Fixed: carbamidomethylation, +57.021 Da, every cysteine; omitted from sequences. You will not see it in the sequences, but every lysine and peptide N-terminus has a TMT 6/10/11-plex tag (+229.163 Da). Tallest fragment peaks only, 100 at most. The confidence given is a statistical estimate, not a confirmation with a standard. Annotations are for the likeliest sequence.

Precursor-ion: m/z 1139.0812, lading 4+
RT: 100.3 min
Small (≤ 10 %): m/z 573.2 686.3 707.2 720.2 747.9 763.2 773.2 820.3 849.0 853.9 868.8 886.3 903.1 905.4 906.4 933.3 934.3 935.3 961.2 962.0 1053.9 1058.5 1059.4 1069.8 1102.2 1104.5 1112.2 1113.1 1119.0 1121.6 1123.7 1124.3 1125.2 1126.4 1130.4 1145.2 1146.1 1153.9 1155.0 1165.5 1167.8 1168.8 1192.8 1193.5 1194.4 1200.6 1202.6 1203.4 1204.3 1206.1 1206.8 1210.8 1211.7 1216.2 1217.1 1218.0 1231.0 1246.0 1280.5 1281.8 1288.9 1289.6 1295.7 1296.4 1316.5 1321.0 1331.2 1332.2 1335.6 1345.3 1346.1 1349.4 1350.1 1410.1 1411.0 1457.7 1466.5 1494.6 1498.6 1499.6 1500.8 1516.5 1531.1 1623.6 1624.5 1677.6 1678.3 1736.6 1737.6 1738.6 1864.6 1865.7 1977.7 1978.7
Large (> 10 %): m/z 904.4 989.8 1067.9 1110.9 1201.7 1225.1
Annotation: 1200.6 [y11], 763.2 [y14++ +PAR], 849.0 [y16++ +GD], 1067.9 [y20++], 1124.3 [y21++ +I], 1167.8 [y22++ +S], 1225.1 [y23++ +N], 1288.9 [y24++ +Q], 1345.3 [y25++ +L], 904.4 [b6], 989.8 [b15++], 1110.9 [b17++ +QN], 1210.8 [b19++ +SI], 1201.7 [b19-H2O++], 905.4 [b6 13C]
Putative peptide: ITELSMPSDQYELQLQNSIPDPQGDPARPVAILTQDTSR
Certainty: 99%
Elemental formula: C193[13C]4H319N52[15N]O68S | Theoretical neutral mass: 4552.2958 Da | Explained intensity: 54% | Backbone bonds with an ion: 10 of 38 | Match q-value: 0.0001 | Source protein: Nuclear pore membrane glycoprotein 210 (Nup210, Q9QY81) | Residues: 271-309 | Species: Mus musculus | Neutral mass: 4552.296 Da

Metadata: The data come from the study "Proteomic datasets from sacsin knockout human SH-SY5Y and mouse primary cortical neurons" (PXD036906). The sample was sourced from Mus musculus. The protease here was trypsin. For these spectra the fragmentation method was CID. The fragment scans are low resolution (about ±0.5 m/z).